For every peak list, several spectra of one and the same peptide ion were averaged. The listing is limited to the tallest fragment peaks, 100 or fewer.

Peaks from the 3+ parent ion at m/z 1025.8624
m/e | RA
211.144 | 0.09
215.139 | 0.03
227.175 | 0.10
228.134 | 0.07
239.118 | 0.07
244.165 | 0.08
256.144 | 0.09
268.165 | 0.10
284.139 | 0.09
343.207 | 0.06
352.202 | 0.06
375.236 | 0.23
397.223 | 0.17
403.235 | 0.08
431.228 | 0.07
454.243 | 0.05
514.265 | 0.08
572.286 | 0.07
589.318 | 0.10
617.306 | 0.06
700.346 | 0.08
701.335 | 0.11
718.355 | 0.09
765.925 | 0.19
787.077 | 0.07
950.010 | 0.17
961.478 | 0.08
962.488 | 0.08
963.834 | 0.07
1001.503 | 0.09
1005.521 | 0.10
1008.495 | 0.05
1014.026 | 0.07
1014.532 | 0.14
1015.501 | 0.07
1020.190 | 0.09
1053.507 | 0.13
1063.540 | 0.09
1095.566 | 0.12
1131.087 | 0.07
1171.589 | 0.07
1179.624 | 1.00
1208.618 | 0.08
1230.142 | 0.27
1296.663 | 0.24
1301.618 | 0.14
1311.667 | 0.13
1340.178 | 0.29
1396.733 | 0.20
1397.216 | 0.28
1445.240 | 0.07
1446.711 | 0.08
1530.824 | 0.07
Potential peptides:
1) WPLGYTPAYQGPVDLFLRPWEVDISR (very strong, 99%)
Molecular formula: C147H211N35O38
Monoisotopic mass: 3074.5654 Da
Backbone bonds with an ion: 13 of 25
Taxon: Escherichia coli
Residues the ladder does not order: G11-D14, L15-R18, P19-D23, I24-R26
Assignments:
1340.178  y(23)^2
1397.216  y(24)^2 iso1
1230.142  y(21)^2
375.236  y(3)
1396.733  y(24)^2
765.925  y(12)^2
950.010  y(16)^2
397.223  b(3)
1014.532  y(17)^2 iso1
1311.667  y(22)^2
1095.566  y(18)^2
701.335  y(6)-NH3
268.165  PLG internal
589.318  a(5)
1005.521  y(17)-NH3^2
1001.503  y(8)
284.139  b(2)
718.355  b(6)
1020.190  precursor-NH3^3
211.144  PL internal
256.144  a(2)
700.346  b(6)-H2O
431.228  PLGY internal
1014.026  y(17)^2
1131.087  y(19)^2
963.834  y(25)^3
1445.240  y(25)^2
1530.824  y(12)
617.306  b(5)
454.243  b(4)

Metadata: Sample origin: Escherichia coli. Fragmented using HCD.